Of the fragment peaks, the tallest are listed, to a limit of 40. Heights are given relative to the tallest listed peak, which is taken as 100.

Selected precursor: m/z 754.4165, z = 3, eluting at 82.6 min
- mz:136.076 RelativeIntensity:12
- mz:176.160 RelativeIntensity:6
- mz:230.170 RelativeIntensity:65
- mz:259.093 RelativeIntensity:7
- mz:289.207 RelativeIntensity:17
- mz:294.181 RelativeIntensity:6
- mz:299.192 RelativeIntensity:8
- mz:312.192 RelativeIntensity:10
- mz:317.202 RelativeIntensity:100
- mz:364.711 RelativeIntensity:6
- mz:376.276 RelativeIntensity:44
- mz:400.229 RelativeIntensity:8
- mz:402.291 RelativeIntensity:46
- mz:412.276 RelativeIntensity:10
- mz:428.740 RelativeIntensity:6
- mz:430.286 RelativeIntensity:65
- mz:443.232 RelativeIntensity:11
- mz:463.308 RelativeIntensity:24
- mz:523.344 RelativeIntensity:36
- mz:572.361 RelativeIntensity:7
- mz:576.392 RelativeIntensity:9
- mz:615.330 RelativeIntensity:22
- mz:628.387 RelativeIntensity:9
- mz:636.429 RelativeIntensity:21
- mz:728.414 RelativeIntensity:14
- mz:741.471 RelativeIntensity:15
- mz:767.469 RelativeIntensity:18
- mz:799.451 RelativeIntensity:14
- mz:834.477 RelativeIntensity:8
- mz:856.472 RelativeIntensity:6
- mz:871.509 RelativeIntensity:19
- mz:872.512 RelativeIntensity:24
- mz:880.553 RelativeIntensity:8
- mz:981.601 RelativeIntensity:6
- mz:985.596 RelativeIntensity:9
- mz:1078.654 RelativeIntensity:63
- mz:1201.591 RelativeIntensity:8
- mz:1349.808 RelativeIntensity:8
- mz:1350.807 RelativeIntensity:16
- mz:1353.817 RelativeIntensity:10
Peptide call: (tmt)-AAGADIAGSEELIEEISK(tmt), 0.99
Chemical formula: C92[13C]8H167N21[15N]2O35
Calculated monoisotopic mass: 2260.2204 Da
Bonds covered: 9 of 17
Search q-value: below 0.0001
Measured neutral mass: 2260.228 Da
Stretches of unproven order: A1-D5, S9-E11
Matched peaks: tag ion (230.170), y1 (376.276), y2 (463.308), y3 (576.392), b5 (615.330), b6 (728.414), b7 (799.451), y5 (834.477), b8 (856.472), b11 (1201.591)
Another precursor seems to contribute: (tmt)-SIPTLMIFK(tmt) [z=2] - b2 (430.286), y2 (523.344), b4 (628.387), y3 (636.429), b5 (741.471), y4 (767.469), b6 (872.512), y5 (880.553), y6 (981.601), b7 (985.596), y7 (1078.654)

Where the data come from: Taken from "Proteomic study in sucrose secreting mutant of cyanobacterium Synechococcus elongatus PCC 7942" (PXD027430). Sample from Synechococcus elongatus PCC 7942 = FACHB-805. The digestion used trypsin. What were the spectra measured on? Q Exactive HF.